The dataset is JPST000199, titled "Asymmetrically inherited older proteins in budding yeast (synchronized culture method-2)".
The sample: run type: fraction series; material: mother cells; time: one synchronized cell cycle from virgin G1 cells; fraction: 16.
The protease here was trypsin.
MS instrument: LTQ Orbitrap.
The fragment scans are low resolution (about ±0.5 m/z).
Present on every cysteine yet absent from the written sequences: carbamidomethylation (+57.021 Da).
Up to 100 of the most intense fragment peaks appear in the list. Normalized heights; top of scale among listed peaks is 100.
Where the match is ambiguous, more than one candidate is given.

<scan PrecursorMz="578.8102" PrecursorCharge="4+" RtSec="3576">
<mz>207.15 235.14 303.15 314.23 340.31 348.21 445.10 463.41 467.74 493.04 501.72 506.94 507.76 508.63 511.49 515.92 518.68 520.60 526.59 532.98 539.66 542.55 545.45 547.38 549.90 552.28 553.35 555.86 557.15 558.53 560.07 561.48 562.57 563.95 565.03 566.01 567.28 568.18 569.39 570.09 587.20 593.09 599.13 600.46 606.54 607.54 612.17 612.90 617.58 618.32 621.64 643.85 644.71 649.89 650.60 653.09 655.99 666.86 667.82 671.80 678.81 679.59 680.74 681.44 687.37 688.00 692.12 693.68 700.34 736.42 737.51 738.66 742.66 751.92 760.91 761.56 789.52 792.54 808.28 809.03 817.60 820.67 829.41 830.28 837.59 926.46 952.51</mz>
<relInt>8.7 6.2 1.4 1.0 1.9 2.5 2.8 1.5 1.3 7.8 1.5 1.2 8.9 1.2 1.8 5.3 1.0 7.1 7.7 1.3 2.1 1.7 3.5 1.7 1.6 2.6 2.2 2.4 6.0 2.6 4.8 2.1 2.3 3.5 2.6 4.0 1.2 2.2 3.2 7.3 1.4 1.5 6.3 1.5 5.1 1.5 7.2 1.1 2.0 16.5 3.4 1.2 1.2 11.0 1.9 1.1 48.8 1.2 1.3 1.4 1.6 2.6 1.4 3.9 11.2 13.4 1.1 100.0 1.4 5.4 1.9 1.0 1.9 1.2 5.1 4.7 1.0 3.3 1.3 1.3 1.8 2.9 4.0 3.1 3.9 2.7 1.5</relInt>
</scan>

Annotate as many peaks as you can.
y7 at 829.41; y8 at 926.46; b2 at 235.14; a2 at 207.15; y19(3+) or b13(2+) at 693.68

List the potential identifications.
FSGTVSSDVFK(+4)LNPSTDK(+4)NEK(+4)
Confidence: probable

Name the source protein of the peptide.
Nucleoporin NUP2 (NUP2, P32499), residues 218 to 238.

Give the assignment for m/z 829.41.
Ion y7 is the peak at m/z 829.41: the last 7 residues (STDKNEK), charge 1+.

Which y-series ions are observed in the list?
y7 and y8.